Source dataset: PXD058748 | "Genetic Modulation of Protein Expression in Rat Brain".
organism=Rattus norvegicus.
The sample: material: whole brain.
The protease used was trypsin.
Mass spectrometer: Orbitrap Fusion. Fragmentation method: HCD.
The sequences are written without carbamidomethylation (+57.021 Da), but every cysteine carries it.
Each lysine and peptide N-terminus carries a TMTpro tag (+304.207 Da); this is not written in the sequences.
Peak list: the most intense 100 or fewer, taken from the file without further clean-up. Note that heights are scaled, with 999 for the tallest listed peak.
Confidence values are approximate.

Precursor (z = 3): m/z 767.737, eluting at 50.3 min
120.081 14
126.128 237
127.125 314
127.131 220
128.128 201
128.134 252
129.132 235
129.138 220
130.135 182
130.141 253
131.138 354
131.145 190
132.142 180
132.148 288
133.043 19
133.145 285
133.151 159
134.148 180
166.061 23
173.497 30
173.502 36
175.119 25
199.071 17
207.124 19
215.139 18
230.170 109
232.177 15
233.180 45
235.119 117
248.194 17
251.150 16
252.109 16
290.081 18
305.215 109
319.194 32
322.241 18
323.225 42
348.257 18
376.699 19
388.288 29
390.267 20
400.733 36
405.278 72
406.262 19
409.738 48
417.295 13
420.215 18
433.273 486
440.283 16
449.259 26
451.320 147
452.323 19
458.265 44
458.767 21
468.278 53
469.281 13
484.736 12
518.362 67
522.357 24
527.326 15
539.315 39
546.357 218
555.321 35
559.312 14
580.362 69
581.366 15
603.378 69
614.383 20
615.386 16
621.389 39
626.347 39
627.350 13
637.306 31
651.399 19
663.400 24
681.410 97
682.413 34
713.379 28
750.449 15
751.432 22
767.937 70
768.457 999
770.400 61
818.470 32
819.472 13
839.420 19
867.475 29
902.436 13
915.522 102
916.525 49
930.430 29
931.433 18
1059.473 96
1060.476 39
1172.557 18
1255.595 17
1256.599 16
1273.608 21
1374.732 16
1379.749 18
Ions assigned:
y1 451.320
y2 580.362
y3 681.410
y4 818.470
y4²⁺ 409.738
y5 915.522
y5²⁺ 458.265
b1 468.278
b2 539.315
b3 626.347
b4 713.379
b5 770.400
b6 930.430
b7 1059.473
b8 1172.557
b9 1273.608
y3-H2O 663.400
y4-H2O²⁺ 400.733
y5-H2O²⁺ 449.259
b9-H2O 1255.595
a1 440.283
a6 902.436
immonium C(cam) 133.043
whole tag 305.215
tag reporter 126.128
tag reporter 127.125
tag reporter 127.131
tag reporter 128.128
tag reporter 128.134
tag reporter 129.132
tag reporter 129.138
tag reporter 130.135
tag reporter 130.141
tag reporter 131.138
tag reporter 131.145
tag reporter 132.142
tag reporter 132.148
tag reporter 133.145
tag reporter 133.151
tag reporter 134.148
y1+i 452.323
y5²⁺+i 458.767
b1+i 469.281
y2+i 581.366
b3+i 627.350
y3+i 682.413
y4+i 819.472
y5+i 916.525
b6+i 931.433
b7+i 1060.476
b9-H2O+i 1256.599
Peptide: YASSGCEITLPHTEK, probability 99%
Explained intensity: 63%
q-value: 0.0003
Protein match: E3 ubiquitin-protein ligase SIAH1 (Siah1, Q920M9)
Location: 100-114
Taxon: Rattus norvegicus
Order not fixed by the main ion series: none